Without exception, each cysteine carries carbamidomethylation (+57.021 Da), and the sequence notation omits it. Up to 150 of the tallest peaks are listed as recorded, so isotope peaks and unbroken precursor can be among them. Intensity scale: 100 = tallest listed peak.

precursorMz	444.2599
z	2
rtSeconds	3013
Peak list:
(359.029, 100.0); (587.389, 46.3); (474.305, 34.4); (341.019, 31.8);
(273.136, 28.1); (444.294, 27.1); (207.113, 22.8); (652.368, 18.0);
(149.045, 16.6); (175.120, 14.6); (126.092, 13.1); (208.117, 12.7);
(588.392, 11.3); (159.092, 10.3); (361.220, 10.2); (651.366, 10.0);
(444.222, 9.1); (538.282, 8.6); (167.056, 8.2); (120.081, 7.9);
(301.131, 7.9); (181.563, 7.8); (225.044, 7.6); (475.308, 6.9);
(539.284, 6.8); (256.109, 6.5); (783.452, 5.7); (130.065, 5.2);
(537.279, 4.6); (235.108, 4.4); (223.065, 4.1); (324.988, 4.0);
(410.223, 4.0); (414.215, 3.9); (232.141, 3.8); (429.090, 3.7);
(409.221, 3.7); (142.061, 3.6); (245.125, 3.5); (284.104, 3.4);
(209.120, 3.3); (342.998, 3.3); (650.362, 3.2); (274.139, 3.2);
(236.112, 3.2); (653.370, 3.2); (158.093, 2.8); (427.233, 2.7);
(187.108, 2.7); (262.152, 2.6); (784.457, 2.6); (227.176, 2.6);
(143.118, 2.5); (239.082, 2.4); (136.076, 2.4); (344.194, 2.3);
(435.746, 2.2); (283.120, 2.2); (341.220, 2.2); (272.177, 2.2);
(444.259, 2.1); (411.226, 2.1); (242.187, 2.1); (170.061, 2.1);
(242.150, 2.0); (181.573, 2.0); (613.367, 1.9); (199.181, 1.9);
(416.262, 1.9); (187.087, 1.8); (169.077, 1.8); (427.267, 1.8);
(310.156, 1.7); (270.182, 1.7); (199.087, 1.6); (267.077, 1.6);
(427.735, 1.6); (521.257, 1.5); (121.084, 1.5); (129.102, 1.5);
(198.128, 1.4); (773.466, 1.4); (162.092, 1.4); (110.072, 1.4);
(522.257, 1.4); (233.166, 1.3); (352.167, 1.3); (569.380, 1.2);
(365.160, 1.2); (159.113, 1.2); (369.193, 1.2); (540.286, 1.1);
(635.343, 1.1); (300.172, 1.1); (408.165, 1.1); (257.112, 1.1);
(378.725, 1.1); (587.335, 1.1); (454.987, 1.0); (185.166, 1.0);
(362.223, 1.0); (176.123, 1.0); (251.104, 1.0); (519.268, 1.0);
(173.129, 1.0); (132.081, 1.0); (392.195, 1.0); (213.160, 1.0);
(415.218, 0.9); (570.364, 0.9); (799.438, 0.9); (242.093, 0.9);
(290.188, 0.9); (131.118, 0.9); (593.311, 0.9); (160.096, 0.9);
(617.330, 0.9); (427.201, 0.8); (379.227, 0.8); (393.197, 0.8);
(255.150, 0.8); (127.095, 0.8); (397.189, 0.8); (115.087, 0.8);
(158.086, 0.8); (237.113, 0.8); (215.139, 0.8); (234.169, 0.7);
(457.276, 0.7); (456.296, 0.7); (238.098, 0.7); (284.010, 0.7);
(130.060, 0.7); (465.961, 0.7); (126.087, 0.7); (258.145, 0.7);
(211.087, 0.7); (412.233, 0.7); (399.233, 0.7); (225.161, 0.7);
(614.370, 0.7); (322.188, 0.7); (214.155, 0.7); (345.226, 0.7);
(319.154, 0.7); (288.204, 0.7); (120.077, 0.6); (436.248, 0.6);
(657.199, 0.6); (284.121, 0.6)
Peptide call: NWIIVSR 0.55 or WNILVSR 0.45
The fragments do not clearly separate these candidates.
Annotated peaks, taking the likeliest candidate:
y5: 587.389
y4: 474.305
a2: 273.136
y1: 175.120
y5 iso1: 588.392
immonium W: 159.092
y3: 361.220
b2: 301.131
y4 iso1: 475.308
b3: 414.215
y2-NH3: 245.125
b2-NH3: 284.104
a2 iso1: 274.139
y1-NH3: 158.093
y2: 262.152
y3-NH3: 344.194
parent-NH3++: 435.746
b2-H2O: 283.120
parent++: 444.259
y6: 773.466
y5-H2O: 569.380
y6-NH3++: 378.725
y3 iso1: 362.223
y1 iso1: 176.123
b3 iso1: 415.218
y5-NH3: 570.364
immonium W iso1: 160.096
y6-NH3++ iso1: 379.227
b3-NH3: 397.189
y4-NH3: 457.276
y4-H2O: 456.296
parent-NH3++ iso1: 436.248
b2-H2O iso1: 284.121

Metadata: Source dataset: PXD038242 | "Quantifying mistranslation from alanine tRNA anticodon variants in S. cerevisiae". The sample was taken from Saccharomyces cerevisiae. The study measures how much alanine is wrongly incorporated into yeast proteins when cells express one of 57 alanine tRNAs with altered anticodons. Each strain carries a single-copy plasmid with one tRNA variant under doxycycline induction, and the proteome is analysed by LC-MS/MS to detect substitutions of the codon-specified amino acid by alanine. The sample: material: cells; medium: medium lacking leucine and uracil. The protein sample was treated with trypsin for digestion. The fragmentation method was HCD, and the measurements were made on Orbitrap Eclipse.